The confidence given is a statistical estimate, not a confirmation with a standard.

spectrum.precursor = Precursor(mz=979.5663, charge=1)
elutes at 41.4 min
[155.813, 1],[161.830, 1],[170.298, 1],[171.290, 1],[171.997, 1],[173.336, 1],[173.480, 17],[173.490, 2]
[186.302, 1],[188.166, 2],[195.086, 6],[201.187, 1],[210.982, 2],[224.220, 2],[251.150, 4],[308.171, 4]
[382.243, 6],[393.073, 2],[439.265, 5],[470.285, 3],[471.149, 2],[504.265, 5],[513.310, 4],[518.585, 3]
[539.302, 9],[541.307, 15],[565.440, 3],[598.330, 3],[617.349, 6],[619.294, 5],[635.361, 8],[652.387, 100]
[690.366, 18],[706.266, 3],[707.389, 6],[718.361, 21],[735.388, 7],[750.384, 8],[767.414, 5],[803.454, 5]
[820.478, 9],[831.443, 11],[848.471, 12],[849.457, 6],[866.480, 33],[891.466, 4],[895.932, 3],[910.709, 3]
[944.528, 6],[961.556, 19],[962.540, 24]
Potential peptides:
1. VLDGRGHLL: highly likely
PTMs: none
Molecular formula: C43H74N14O12
Monoisotopic mass: 978.5611 Da
Mass error: -2.1 ppm
Intensity explained: 65%
Species: Homo sapiens
Neutral mass: 978.559 Da
Stretches of unproven order: V1-L2, G4-R5
Peak labels: y6 652.39, prec-NH3 962.54, b7-NH3 718.36, prec-H2O 961.56, b5 541.31, b8 848.47, b8-NH3 831.44, a8 820.48, y6-NH3 635.36, y7-NH3 750.38, b7 735.39, y3 382.24, a7 707.39, int(GH) 195.09, y4 439.27, y7 767.41, int(HL) 251.15, int(GHL) 308.17, a5 513.31, b6 598.33

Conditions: Sample origin: Homo sapiens. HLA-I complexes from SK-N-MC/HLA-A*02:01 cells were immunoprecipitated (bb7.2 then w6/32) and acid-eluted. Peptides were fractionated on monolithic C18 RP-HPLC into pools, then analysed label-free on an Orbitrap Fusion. Recorded for this sample: run type: fraction series; strain: SK-N-MC expressing HLA-A*02:01; material: cells; health: Ewing sarcoma; treatment: untreated; extract: HLA class I peptides (bb7.2 immunoprecipitation); fraction: 8. There was no protease digestion in this experiment. Acquisition instrument: Orbitrap Fusion.